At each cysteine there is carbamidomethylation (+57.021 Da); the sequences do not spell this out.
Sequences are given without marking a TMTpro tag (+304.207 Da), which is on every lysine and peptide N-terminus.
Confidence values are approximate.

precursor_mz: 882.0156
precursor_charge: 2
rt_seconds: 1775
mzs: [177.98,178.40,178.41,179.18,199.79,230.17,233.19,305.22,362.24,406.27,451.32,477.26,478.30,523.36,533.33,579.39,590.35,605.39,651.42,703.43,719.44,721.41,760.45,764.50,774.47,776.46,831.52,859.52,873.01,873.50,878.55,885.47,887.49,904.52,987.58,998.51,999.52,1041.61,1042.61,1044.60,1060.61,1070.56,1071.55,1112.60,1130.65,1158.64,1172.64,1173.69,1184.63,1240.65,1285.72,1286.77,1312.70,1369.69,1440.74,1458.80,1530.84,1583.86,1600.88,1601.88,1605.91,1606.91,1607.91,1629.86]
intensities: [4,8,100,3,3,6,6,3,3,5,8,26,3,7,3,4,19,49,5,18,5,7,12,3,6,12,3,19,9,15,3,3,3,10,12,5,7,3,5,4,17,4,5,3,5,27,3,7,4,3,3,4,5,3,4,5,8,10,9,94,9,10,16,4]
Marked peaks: 451.32 y1 +K, 605.39 y3 +PG, 719.44 y4 +N, 776.46 y5 +G, 904.52 y6 +Q, 1060.61 y8 +GV, 1173.69 y9 +I, 1286.77 y10 +I, 362.24 b1 +G, 477.26 b2 +D, 590.35 b3 +I, 703.43 b4 +I, 760.45 b5 +G, 859.52 b6 +V, 987.58 b7 +Q, 1044.60 b8 +G, 1158.64 b9 +N, 887.49 y6-NH3, 831.52 a6, 1130.65 a9, 873.01 precursor-H2O(2+), 873.50 precursor-NH3(2+)
Rank 1: GDIIGVQGNPGK [almost certain, 99%]
Elemental formula: C65[13C]14H133N17[15N]4O23 | Monoisotopic mass: 1762.0234 Da | Bond coverage: 10 of 11 | Species: Homo sapiens

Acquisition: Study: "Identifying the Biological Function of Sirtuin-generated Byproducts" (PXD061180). Species sampled: Homo sapiens. Proteins were subjected to digestion with trypsin. For these measurements the instrument was Orbitrap Fusion Lumos and fragmentation was done by HCD.